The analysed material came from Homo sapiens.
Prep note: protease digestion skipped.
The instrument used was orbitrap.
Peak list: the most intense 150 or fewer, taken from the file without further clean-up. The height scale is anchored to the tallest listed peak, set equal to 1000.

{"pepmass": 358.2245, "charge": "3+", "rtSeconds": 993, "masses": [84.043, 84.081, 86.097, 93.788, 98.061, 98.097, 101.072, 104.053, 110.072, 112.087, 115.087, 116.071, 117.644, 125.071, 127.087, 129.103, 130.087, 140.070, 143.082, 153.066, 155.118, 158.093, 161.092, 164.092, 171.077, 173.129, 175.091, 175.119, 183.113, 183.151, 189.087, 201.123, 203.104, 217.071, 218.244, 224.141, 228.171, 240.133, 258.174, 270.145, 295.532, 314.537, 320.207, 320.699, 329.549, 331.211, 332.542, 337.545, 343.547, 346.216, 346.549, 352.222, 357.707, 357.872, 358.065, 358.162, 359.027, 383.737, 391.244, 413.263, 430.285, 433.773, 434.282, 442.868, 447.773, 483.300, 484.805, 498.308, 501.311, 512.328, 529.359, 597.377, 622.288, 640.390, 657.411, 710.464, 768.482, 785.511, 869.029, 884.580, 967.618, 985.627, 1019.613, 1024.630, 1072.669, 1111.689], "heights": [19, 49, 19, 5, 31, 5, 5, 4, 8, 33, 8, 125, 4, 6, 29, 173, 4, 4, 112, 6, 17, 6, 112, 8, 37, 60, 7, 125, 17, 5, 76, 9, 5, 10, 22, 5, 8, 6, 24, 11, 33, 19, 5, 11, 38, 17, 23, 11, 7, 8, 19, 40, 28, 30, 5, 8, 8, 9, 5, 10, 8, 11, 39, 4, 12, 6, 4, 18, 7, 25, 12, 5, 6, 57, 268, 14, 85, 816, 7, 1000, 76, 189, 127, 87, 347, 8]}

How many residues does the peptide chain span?
Residues: 9.

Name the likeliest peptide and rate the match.
STVKQVVRR
Confidence: 0.99

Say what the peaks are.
[(175.119, "y1"), (430.285, "y3"), (529.359, "y4"), (657.411, "y5"), (785.511, "y6"), (884.580, "y7"), (295.532, "y7³⁺"), (985.627, "y8"), (189.087, "b2"), (158.093, "y1-NH3"), (413.263, "y3-NH3"), (512.328, "y4-NH3"), (640.390, "y5-NH3"), (320.699, "y5-NH3²⁺"), (768.482, "y6-NH3"), (434.282, "y7-NH3²⁺"), (967.618, "y8-H2O"), (484.805, "y8-NH3²⁺"), (171.077, "b2-H2O"), (270.145, "b3-H2O"), (161.092, "a2"), (352.222, "prec-H2O³⁺"), (173.129, "internal TV-CO"), (183.113, "internal TV-H2O"), (201.123, "internal TV"), (228.171, "internal VK"), (84.043, "immonium Q-NH3"), (84.081, "immonium K-NH3"), (101.072, "immonium Q"), (112.087, "immonium R-NH3")]